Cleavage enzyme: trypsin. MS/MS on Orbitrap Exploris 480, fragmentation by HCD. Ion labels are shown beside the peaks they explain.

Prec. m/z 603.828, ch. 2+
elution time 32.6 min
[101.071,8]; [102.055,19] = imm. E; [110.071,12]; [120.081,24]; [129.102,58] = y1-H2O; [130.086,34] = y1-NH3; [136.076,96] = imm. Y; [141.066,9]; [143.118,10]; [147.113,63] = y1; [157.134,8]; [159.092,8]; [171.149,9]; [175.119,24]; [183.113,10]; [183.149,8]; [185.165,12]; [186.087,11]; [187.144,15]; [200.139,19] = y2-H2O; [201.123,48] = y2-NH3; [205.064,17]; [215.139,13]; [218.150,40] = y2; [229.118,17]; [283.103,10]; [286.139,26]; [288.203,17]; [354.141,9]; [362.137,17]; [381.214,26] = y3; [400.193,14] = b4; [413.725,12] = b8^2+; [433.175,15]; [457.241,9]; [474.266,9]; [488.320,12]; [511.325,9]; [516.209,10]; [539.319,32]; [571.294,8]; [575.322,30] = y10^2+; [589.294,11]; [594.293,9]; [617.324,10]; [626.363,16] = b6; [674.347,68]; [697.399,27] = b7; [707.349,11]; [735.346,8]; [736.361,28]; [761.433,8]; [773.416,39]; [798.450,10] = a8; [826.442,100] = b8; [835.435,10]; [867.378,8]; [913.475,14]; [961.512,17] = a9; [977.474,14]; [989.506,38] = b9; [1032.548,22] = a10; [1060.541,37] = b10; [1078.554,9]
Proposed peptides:
  GRADLLAEYAK, 0.99
Matched intensity: 53%
Protein's organism: Streptomyces albidoflavus
Order not fixed by the main ion series: R2-D4
Probable co-eluting peptide: DLGM[Oxidation]VGAEELR (2+), giving 175.119: y1 | 229.118: b2 | 286.139: b3 | 288.203: y2 | 433.175: b4 | 617.324: y5 | 674.347: y6 | 773.416: y7 | 977.474: y9